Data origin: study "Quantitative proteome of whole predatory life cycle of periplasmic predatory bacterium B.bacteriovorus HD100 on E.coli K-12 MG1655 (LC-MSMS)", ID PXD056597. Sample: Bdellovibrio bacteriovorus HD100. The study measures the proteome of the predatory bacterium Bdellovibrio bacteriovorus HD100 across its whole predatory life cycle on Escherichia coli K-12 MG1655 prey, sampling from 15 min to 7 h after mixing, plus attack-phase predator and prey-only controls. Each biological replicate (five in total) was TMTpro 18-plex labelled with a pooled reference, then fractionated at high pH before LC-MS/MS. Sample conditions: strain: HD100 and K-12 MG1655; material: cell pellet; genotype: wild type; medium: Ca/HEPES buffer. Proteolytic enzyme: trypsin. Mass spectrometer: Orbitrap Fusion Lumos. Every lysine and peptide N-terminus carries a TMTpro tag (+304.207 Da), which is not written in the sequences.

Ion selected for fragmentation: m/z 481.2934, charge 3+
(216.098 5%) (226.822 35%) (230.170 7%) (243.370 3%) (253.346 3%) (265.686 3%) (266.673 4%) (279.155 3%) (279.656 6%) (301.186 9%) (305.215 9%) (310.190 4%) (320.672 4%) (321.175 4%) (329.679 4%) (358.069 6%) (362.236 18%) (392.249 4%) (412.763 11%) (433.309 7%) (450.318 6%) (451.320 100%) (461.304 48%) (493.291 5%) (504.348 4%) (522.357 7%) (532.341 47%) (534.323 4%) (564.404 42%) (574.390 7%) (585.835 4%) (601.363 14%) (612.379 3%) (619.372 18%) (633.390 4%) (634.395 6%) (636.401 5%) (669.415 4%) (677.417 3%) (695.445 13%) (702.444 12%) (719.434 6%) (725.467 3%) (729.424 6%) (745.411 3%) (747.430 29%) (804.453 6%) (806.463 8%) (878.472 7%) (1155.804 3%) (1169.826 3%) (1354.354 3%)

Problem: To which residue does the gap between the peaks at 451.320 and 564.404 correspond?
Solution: Measured gap 113.084 versus residue mass 113.084: a match to leucine or isoleucine (L/I).

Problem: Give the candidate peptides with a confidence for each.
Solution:
1) GVASQMIK (prob. 99%)

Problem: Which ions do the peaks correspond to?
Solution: y1 = 451.320 | y2 = 564.404 | y3 = 695.445 | b1 = 362.236 | b2 = 461.304 | b3 = 532.341 | b4 = 619.372 | b5 = 747.430 | b6 = 878.472 | b4-H2O = 601.363 | b5-H2O = 729.424 | a2 = 433.309 | a3 = 504.348 | a5 = 719.434 | internal SQ = 216.098 | cleaved tag = 305.215

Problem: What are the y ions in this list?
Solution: y1, y2 and y3.

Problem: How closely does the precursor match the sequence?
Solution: The error is -2.5 ppm, given a calculated m/z of 481.2946.

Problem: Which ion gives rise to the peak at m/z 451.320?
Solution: The identity of the m/z 451.320 peak is y1: the last residue (K), charge 1+.

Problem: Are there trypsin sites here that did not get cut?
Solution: None were missed.